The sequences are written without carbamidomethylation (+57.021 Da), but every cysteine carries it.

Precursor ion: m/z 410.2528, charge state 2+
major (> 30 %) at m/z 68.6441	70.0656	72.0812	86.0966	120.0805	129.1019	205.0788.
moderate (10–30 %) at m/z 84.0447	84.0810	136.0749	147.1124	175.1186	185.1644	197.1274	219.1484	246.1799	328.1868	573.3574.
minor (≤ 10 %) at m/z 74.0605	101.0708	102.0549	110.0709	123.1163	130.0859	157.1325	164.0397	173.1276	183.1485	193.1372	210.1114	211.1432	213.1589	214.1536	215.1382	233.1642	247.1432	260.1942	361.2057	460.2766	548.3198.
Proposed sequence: VFLAELK
Assignment confidence: fair, 80%
Could also be: VFVDVLK - speculative, 10%
The evidence is split between these peptides.
What each peak is under the best match: imm V = 72.0812, imm E-H2O = 84.0447, imm K-NH3 = 84.0810, imm L/I = 86.0966, imm E = 102.0549, imm F = 120.0805, y(1)-H2O = 129.1019, y(1)-NH3 = 130.0859, y(1) = 147.1124, a(2) = 219.1484, b(2) = 247.1432, y(2) = 260.1942, y(4) = 460.2766, y(5) = 573.3574

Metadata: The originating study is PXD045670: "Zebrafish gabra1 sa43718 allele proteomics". The origin of the sample is Danio rerio. Sample conditions: material: whole brain homogenate. Digestion of the proteins employed trypsin. The instrument in this experiment was Q Exactive.